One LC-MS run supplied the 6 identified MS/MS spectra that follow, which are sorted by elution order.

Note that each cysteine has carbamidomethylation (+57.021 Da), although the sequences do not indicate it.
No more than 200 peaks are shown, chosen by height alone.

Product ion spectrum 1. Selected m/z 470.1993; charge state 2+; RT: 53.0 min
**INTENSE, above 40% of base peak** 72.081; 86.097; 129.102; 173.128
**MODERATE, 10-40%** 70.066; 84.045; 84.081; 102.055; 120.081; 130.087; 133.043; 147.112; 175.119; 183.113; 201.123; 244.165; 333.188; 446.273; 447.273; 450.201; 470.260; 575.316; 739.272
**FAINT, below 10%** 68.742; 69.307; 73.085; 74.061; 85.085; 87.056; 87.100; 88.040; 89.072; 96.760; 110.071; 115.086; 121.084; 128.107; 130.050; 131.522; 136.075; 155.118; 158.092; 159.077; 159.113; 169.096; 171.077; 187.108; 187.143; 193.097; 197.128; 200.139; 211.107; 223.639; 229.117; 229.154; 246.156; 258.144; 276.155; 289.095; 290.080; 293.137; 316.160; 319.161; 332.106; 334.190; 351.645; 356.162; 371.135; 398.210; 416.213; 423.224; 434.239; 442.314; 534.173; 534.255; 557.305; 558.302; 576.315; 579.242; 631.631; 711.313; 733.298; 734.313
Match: SLCEMGDK
Conf.: secure
Marked peaks:
m/z 147.112: y1+
m/z 319.161: y3+
m/z 450.201: y4+
m/z 579.242: y5+
m/z 739.272: y6+
m/z 201.123: b2+
m/z 129.102: y1-H2O+
m/z 130.087: y1-NH3+
m/z 183.113: b2-H2O+
m/z 173.128: a2+
m/z 84.045: imm. E-H2O
m/z 84.081: imm. K-NH3
m/z 86.097: imm. L/I
m/z 88.040: imm. D
m/z 102.055: imm. E
m/z 133.043: imm. C(cam)
m/z 85.085: imm. K-NH3 13C
m/z 87.100: imm. L/I 13C

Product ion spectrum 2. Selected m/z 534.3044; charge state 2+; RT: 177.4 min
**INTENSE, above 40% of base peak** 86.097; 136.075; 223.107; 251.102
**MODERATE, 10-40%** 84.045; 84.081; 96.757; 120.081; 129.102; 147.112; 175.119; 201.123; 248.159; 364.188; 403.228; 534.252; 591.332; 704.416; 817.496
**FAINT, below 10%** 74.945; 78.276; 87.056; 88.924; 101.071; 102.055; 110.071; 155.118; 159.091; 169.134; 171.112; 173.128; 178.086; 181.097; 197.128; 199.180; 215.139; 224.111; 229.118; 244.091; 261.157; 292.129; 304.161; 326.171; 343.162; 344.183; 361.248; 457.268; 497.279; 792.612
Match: SYLITEITK
Conf.: secure
Marked peaks:
m/z 147.112: y1+
m/z 248.159: y2+
m/z 361.248: y3+
m/z 591.332: y5+
m/z 704.416: y6+
m/z 817.496: y7+
m/z 251.102: b2+
m/z 364.188: b3+
m/z 129.102: y1-H2O+
m/z 223.107: a2+
m/z 197.128: int IT-H2O
m/z 215.139: int IT
m/z 326.171: int ITE-H2O
m/z 344.183: int ITE
m/z 84.045: imm. E-H2O
m/z 84.081: imm. K-NH3
m/z 86.097: imm. L/I
m/z 102.055: imm. E
m/z 136.075: imm. Y
m/z 224.111: a2+ 13C

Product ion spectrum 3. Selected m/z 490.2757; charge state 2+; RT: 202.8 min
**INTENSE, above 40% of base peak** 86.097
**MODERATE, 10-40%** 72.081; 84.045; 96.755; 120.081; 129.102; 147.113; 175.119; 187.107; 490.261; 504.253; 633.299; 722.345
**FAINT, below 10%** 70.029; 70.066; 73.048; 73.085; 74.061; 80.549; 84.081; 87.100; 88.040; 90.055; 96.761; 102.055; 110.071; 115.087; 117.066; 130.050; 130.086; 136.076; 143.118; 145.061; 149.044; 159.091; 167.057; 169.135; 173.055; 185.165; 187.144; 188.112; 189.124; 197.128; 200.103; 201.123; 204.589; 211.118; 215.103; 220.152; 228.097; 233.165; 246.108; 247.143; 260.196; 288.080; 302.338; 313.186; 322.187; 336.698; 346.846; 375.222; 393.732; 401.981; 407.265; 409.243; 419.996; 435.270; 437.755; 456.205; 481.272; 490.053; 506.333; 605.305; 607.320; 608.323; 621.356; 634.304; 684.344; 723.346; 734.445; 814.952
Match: SGTLDVFLK
Conf.: secure
Marked peaks:
m/z 147.113: y1+
m/z 260.196: y2+
m/z 407.265: y3+
m/z 506.333: y4+
m/z 621.356: y5+
m/z 734.445: y6+
m/z 145.061: b2+
m/z 246.108: b3+
m/z 129.102: y1-H2O+
m/z 130.086: y1-NH3+
m/z 409.243: y7-H2O++
m/z 437.755: y8-H2O++
m/z 228.097: b3-H2O+
m/z 456.205: b5-H2O+
m/z 117.066: a2+
m/z 481.272: p-H2O++
m/z 187.107: int DV-CO
m/z 215.103: int DV
m/z 247.143: int VF
m/z 72.081: imm. V
m/z 74.061: imm. T
m/z 84.081: imm. K-NH3
m/z 86.097: imm. L/I
m/z 88.040: imm. D
m/z 120.081: imm. F
m/z 73.085: imm. V 13C
m/z 87.100: imm. L/I 13C
m/z 188.112: int DV-CO 13C

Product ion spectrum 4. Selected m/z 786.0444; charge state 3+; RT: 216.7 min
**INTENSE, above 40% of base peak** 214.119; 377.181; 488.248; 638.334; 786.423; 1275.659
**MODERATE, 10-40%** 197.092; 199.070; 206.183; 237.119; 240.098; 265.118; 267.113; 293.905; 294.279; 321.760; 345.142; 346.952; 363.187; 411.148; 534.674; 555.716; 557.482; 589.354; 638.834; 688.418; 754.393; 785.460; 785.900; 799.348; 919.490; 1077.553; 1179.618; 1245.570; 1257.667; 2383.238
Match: VNYMQTSEQPTGTCAVLLTDK
Conf.: probable
Marked peaks:
m/z 363.187: y3+
m/z 589.354: y5+
m/z 688.418: y6+
m/z 919.490: y8+
m/z 1077.553: y10+
m/z 1275.659: y12+
m/z 638.334: y12++
m/z 214.119: b2+
m/z 377.181: b3+
m/z 197.092: b2-NH3+
m/z 345.142: int SEQ
m/z 638.834: y12++ 13C

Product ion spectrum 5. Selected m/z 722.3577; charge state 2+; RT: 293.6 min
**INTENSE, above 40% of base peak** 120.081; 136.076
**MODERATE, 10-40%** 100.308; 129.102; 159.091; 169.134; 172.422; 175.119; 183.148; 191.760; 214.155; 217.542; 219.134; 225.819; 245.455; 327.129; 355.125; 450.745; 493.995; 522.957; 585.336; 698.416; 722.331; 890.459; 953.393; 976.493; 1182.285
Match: [Gln->pyro-Glu]-QNEIYDIPEAIR
Conf.: probable
Marked peaks:
m/z 175.119: y1+
m/z 585.336: y5+
m/z 698.416: y6+
m/z 976.493: y8+
m/z 355.125: b3+
m/z 327.129: a3+
m/z 136.076: imm. Y

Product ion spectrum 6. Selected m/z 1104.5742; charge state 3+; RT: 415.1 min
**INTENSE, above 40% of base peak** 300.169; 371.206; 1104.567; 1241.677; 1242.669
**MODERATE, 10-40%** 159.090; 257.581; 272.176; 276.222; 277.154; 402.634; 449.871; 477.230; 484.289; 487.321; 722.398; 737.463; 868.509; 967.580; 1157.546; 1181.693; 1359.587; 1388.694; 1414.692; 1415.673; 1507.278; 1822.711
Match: IWALADIDRDDQLDVDEFTLVMHLIQVK
Conf.: probable
Marked peaks:
m/z 487.321: y4+
m/z 737.463: y6+
m/z 868.509: y7+
m/z 967.580: y8+
m/z 1181.693: y10+
m/z 1414.692: y24++
m/z 300.169: b2+
m/z 371.206: b3+
m/z 484.289: b4+
m/z 272.176: a2+
m/z 1104.567: p+++
m/z 159.090: imm. W

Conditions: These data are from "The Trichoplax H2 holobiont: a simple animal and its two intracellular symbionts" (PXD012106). The sample under study is from Trichoplax sp. H2. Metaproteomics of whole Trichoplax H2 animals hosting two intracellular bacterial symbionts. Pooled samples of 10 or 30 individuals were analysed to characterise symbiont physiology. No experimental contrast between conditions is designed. Cleaved with trypsin. Acquired on Q Exactive with HCD.